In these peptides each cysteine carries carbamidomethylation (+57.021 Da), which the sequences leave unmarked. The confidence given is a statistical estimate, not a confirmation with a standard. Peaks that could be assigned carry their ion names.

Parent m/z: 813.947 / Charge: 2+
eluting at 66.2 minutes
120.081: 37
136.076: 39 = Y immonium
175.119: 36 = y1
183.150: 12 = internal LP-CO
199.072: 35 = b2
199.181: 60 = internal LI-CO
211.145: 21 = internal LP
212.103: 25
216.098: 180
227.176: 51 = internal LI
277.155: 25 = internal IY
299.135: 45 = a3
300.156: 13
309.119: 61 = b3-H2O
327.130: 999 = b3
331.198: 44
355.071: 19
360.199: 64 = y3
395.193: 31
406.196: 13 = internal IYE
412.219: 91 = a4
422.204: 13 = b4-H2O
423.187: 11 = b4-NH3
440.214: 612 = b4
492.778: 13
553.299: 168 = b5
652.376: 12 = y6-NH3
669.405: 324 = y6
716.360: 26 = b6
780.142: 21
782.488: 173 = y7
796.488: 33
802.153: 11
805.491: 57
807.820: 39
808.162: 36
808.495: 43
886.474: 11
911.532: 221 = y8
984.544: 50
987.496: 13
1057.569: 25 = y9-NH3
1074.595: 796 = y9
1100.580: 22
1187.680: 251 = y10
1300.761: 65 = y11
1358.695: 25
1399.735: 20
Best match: [Delta:H(2)C(2)]-DGQLIYELPLVNAR
How sure: 85%
Protein's organism: Synechocystis sp.

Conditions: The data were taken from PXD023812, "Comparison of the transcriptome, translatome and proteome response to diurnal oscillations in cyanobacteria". The sample was sourced from Synechocystis sp. PCC 6803 substr. GT-I. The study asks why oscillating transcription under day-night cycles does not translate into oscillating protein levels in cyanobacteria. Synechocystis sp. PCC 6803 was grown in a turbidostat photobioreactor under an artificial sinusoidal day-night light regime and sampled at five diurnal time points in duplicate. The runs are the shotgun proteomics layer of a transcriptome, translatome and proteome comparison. Enzyme: trypsin. Instrument: Q Exactive HF (fragmentation by HCD).